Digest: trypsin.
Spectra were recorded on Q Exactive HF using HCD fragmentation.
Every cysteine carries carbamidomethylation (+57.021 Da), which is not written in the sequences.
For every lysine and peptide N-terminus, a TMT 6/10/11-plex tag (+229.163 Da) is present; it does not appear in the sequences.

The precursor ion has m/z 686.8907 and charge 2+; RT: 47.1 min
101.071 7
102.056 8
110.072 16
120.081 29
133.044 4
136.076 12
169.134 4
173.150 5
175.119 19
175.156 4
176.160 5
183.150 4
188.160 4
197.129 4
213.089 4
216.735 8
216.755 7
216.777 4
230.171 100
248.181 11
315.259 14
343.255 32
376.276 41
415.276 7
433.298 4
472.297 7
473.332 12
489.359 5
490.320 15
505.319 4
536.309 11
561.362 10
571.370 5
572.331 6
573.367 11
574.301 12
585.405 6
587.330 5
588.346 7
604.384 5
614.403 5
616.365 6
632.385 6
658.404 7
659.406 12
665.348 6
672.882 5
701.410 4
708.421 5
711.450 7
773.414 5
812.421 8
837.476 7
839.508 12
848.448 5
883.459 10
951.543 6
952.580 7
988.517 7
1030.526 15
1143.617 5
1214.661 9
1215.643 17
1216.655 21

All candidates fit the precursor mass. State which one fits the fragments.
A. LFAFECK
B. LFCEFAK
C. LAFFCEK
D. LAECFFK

Option A: LFAFECK.

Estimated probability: 0.99
Assigned peaks: 376.276 -> y1 | 536.309 -> y2 | 665.348 -> y3 | 812.421 -> y4 | 883.459 -> y5 | 1030.526 -> y6 | 343.255 -> b1 | 490.320 -> b2 | 561.362 -> b3 | 708.421 -> b4 | 837.476 -> b5 | 315.259 -> a1 | 102.056 -> immonium E | 120.081 -> immonium F | 133.044 -> immonium C(cam) | 230.171 -> whole tag